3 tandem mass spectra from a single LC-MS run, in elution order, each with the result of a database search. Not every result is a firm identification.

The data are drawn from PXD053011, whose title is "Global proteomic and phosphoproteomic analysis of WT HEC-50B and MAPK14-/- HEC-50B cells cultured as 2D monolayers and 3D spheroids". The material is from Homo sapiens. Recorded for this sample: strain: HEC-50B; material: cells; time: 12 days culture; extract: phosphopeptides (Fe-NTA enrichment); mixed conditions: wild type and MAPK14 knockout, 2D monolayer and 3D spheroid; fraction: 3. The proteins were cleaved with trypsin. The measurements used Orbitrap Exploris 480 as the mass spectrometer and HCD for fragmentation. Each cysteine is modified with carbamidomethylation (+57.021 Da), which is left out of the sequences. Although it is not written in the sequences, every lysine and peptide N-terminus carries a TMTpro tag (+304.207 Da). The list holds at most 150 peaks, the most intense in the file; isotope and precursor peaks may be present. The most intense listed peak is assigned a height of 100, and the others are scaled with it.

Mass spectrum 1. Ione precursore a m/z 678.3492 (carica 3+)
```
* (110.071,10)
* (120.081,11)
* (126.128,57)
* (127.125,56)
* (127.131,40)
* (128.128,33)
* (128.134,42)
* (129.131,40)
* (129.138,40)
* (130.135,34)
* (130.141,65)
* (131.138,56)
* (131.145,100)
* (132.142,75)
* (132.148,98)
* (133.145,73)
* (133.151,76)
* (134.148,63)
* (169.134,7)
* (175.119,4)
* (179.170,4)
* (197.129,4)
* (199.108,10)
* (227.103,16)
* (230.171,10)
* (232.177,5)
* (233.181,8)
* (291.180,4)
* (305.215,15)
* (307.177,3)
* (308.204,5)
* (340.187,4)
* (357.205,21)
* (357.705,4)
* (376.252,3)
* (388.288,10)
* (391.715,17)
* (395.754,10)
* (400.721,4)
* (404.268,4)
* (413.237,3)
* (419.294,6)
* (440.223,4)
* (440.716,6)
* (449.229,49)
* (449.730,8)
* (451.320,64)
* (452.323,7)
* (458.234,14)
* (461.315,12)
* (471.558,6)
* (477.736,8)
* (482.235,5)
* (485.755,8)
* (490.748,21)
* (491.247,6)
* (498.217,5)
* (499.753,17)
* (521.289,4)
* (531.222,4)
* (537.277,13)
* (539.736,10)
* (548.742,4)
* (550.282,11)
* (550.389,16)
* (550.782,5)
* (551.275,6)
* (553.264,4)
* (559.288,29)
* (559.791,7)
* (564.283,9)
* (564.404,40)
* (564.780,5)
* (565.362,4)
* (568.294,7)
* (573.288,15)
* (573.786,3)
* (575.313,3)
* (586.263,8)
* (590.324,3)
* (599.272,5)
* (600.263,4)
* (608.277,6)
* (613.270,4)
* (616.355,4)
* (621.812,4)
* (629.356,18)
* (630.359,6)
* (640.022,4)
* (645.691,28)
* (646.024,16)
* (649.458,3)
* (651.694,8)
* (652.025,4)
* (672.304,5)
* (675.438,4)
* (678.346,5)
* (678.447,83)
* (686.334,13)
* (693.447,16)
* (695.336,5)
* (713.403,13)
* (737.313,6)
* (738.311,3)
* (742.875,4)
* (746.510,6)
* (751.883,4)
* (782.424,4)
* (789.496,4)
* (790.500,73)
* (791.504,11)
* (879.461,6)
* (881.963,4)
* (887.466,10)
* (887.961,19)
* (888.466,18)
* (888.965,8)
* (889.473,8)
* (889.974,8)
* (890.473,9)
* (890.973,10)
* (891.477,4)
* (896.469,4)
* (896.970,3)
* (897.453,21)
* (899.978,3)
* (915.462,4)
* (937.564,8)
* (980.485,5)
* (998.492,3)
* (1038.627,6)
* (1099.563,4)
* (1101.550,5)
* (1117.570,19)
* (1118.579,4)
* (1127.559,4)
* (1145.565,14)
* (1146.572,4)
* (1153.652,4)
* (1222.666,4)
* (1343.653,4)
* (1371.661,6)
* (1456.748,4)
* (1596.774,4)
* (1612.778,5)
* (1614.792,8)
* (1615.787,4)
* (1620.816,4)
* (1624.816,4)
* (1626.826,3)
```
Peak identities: reporter = 131.145; reporter = 132.148; reporter = 133.151; reporter = 132.142; reporter = 133.145; y4 = 790.500; reporter = 130.141; y1 = 451.320; reporter = 134.148; reporter = 126.128; reporter = 131.138; reporter = 127.125; b5-H3PO4^2 = 449.229; reporter = 128.134; reporter = 129.138; reporter = 129.131; y2 = 564.404; reporter = 127.131; reporter = 130.135; reporter = 128.128; precursor-H3PO4^3 = 645.691; b3^2 = 357.205; b5-H3PO4 = 897.453; b6-H3PO4^2 = 499.753; b4-H3PO4^2 = 391.715; y3 = 693.447; precursor-H3PO4^3 13C = 646.024; int. PE = 227.103; b7-H3PO4^2 = 573.288; intact tag = 305.215; b7-H3PO4 = 1145.565; b9-H3PO4^2 = 686.334; b3 = 713.403; b1 = 461.315; y4 13C = 791.504; imm F = 120.081; imm H = 110.071; b6-H2O^2 = 539.736; y4^2 = 395.754; int. PE-CO = 199.108; b5-H3PO4^2 13C = 449.730; y5 = 937.564; y1 13C = 452.323; b9-H3PO4 = 1371.661; b5^2 = 498.217; precursor^3 = 678.346; int. PEL = 340.187; b7-H2O^2 = 613.270; b2-NH3^2 = 291.180; y8-H3PO4 = 1222.666; y3-H2O = 675.438; b4-H3PO4 = 782.424; b7-H3PO4 13C = 1146.572; b6^2 = 548.742; b10-H3PO4^2 = 742.875; y7 = 1153.652; b3^2 13C = 357.705; b8-H3PO4^2 = 621.812; b6-H3PO4 = 998.492; b7-H3PO4^2 13C = 573.786
First choice: RHDS[+79.9663]DTFPELK
Match confidence: 0.95
Taxon: Homo sapiens
Residues whose order the peaks leave open: H2-D3

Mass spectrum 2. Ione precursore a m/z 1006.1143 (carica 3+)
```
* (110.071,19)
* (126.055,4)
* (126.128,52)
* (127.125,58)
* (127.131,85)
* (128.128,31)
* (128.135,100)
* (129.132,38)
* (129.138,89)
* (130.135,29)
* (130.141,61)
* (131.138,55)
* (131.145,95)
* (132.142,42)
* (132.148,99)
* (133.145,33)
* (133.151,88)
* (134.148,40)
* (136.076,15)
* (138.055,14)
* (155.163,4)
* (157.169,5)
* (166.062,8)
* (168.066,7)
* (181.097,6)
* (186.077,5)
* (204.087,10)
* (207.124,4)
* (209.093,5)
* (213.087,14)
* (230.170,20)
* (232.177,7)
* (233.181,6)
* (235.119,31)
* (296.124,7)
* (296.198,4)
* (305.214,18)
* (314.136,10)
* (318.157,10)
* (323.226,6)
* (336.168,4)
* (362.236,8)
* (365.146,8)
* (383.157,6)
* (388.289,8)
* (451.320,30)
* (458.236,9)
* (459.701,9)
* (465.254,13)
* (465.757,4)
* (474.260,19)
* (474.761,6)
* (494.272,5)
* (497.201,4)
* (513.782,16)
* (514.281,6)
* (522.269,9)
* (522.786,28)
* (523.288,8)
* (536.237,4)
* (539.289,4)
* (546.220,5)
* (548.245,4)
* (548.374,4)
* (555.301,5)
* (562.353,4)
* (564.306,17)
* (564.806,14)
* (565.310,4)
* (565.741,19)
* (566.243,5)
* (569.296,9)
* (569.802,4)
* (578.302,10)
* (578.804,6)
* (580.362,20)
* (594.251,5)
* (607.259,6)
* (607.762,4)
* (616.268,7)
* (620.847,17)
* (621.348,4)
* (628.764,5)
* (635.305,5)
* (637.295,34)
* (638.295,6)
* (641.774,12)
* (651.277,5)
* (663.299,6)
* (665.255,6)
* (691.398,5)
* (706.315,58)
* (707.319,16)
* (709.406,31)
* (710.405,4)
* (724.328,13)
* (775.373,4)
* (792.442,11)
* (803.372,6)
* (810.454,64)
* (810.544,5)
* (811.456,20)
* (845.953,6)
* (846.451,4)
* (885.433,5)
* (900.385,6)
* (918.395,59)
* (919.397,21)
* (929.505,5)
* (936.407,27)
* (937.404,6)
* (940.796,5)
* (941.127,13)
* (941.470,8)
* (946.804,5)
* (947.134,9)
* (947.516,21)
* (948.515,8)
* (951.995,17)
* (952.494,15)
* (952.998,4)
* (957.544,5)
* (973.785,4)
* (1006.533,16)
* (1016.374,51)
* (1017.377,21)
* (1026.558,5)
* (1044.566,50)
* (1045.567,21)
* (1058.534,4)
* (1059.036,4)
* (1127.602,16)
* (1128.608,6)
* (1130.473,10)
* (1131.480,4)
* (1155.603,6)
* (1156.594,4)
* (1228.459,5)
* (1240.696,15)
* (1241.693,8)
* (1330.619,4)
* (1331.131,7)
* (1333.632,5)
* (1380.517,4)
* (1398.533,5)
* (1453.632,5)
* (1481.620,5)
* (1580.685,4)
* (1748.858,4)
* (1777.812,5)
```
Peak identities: reporter = 128.135; reporter = 132.148; reporter = 131.145; reporter = 129.138; reporter = 133.151; reporter = 127.131; y4 = 810.454; reporter = 130.141; b6-H3PO4 = 918.395; b4-H3PO4 = 706.315; reporter = 127.125; reporter = 131.138; reporter = 126.128; b6 = 1016.374; y6 = 1044.566; reporter = 132.142; reporter = 134.148; reporter = 129.132; b3 = 637.295; reporter = 133.145; int. PH = 235.119; reporter = 128.128; y3 = 709.406; y1 = 451.320; reporter = 130.135; y6^2 = 522.786; b6 13C = 1017.377; b6-H3PO4 13C = 919.397; y5 = 947.516; y6 13C = 1045.567; y2 = 580.362; y4 13C = 811.456; y5^2 = 474.260; imm H = 110.071; intact tag = 305.214; y7-H3PO4^2 = 564.306; y14-H3PO4^2 = 951.995; y8-H3PO4^2 = 620.847; b4-H3PO4 13C = 707.319; y6-H2O^2 = 513.782; y7-H3PO4 = 1127.602; y8-H3PO4 = 1240.696; imm Y = 136.076; y14-H3PO4^2 13C = 952.494; y7-H3PO4^2 13C = 564.806; int. PD = 213.087; y5-H2O^2 = 465.254; y4-H2O = 792.442; int. PDT = 314.136; b8-H3PO4 = 1130.473; int. PHT-H2O = 318.157; b2 = 522.269; y8-H3PO4 13C = 1241.693; b1 = 362.236; y6^2 13C = 523.288; y5 13C = 948.515; int. PDT-H2O = 296.124; int. PDTSYV = 663.299; b3 13C = 638.295; y12-H3PO4^2 = 845.953; y6-H2O^2 13C = 514.281; y7-H3PO4 13C = 1128.608; b5-H3PO4 = 803.372; y5^2 13C = 474.761; y6-H2O = 1026.558; y5-H2O = 929.505; b10-H2O = 1398.533; b8 = 1228.459; b11-H3PO4 = 1481.620; y3-H2O = 691.398; int. PHTEE = 594.251; a2 = 494.272; y14-H3PO4^2 13C2 = 952.998; y2-H2O = 562.353; int. PHT = 336.168; y5-H2O^2 13C = 465.757; y8-H3PO4^2 13C = 621.348; y3 13C = 710.405; b8-H3PO4 13C = 1131.480; y7-H3PO4^2 13C2 = 565.310; b12-H3PO4 = 1580.685; int. HTEE = 497.201; y12-H3PO4^2 13C = 846.451; int. PH-CO = 207.124
First choice: GCDS[+79.9663]PDPDTSYVLT[+79.9663]PHTEEK
Match confidence: 0.99
Taxon: Homo sapiens
Residues whose order the peaks leave open: S4-D6, P7-D8, T9-T14

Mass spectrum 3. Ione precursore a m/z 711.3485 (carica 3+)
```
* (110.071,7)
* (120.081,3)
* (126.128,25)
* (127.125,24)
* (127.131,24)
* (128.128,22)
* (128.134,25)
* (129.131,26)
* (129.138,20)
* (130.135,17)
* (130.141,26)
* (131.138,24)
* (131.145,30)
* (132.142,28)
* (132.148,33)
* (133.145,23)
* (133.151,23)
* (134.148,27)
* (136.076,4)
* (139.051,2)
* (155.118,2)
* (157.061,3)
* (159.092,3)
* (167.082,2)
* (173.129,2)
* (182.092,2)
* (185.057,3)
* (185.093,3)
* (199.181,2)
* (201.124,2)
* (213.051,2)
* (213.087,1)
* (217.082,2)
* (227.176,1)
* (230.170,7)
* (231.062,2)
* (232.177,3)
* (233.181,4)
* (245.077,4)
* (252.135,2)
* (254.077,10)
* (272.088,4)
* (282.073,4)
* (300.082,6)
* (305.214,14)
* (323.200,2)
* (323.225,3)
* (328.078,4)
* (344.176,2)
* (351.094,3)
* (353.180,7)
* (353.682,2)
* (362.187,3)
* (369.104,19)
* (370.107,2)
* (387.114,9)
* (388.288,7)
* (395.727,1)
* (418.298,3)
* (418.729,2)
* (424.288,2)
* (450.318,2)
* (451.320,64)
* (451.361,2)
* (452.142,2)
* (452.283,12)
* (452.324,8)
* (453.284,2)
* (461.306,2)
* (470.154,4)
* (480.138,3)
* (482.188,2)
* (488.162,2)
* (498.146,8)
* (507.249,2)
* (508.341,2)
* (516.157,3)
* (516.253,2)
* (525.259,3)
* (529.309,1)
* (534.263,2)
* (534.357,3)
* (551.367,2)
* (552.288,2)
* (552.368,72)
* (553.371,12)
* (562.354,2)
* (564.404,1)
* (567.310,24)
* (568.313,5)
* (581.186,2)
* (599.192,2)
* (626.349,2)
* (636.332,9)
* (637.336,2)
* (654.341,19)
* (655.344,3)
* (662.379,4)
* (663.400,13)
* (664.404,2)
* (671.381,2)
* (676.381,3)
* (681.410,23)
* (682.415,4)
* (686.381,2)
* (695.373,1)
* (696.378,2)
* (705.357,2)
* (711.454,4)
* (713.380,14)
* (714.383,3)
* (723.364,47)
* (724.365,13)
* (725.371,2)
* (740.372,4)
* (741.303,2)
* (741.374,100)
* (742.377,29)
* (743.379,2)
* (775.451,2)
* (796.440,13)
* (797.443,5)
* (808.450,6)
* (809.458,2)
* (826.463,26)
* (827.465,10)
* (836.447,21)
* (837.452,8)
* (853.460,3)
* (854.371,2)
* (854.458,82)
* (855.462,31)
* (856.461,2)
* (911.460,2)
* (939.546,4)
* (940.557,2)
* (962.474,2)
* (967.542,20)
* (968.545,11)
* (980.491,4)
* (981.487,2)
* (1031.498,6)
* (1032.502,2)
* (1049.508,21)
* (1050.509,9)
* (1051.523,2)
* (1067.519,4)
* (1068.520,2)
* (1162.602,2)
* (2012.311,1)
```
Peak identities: b4 = 741.374; b5 = 854.458; y2 = 552.368; y1 = 451.320; b4-H2O = 723.364; reporter = 132.148; b5 13C = 855.462; reporter = 131.145; b4 13C = 742.377; reporter = 132.142; reporter = 134.148; a5 = 826.463; reporter = 129.131; reporter = 130.141; reporter = 128.134; reporter = 126.128; reporter = 127.131; reporter = 131.138; b2 = 567.310; reporter = 127.125; reporter = 133.145; reporter = 133.151; y3 = 681.410; reporter = 128.128; b5-H2O = 836.447; b6 = 967.542; reporter = 129.138; b3 = 654.341; reporter = 130.135; intact tag = 305.214; a4 = 713.380; y4 = 796.440; y3-H2O = 663.400; b4-H2O 13C = 724.365; y2 13C = 553.371; b1 = 452.283; b6 13C = 968.545; a5 13C = 827.465; b3-H2O = 636.332; b5-H2O 13C = 837.452; y4 13C = 797.443; b2 13C = 568.313; int. DE = 245.077; y3 13C = 682.415; a6 = 939.546; y7-H3PO4 = 1067.519; y6-H3PO4 = 980.491; imm F = 120.081; a4 13C = 714.383; b3 13C = 655.344; y2-H2O = 534.357; b4 13C2 = 743.379; int. DE-CO = 217.082; y7-H3PO4 13C = 1068.520; a1 = 424.288; b5 13C2 = 856.461; int. SL = 201.124; y6-H3PO4 13C = 981.487; y7-H3PO4^2 = 534.263; a3 = 626.349; a6 13C = 940.557; int. LL-CO = 199.181; b3-H2O 13C = 637.336; y3-H2O 13C = 664.404; int. SL-CO = 173.129; b1 13C = 453.284; y5 = 911.460; int. DD = 231.062; b4-H2O 13C2 = 725.371; int. LL = 227.176
First choice: FDSSLLSS[+79.9663]DDETK
Match confidence: 0.60
Close rivals: FDSSLLS[+79.9663]SDDETK (confidence 0.35)
Taxon: Homo sapiens